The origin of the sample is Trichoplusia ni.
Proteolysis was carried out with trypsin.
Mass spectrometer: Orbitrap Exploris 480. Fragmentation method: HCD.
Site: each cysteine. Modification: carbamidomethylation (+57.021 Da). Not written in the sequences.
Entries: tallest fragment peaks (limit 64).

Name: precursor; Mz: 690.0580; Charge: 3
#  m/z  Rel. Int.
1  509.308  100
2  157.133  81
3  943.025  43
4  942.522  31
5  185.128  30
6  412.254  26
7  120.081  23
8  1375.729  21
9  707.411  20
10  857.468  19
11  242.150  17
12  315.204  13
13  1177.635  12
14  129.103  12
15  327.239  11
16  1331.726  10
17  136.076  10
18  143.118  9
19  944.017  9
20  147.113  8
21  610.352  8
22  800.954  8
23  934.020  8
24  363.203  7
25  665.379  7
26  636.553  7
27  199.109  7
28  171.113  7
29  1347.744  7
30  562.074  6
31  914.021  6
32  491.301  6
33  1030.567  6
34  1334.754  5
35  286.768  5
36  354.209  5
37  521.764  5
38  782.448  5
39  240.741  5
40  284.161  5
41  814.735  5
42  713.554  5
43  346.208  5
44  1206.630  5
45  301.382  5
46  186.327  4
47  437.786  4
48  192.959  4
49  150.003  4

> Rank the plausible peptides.
#1 ALGIDNLLRFTFPTPPPAK, probability 99%

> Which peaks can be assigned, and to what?
  120.081 F immonium
  129.103 y1-18
  143.118 internal LG-28
  147.113 y1
  157.133 a2
  171.113 internal LG
  185.128 b2
  199.109 internal PT
  242.150 b3
  315.204 y3
  354.209 y7(2+)
  363.203 internal PPPA
  412.254 y4
  509.308 y5
  610.352 y6
  707.411 y7
  857.468 y15(2+)
  914.021 y16(2+)
  934.020 y17-17(2+)
  942.522 y17(2+)
  943.025 y17(2+) iso1

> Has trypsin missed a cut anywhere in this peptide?
Missed cleavage count: 1; located after R9.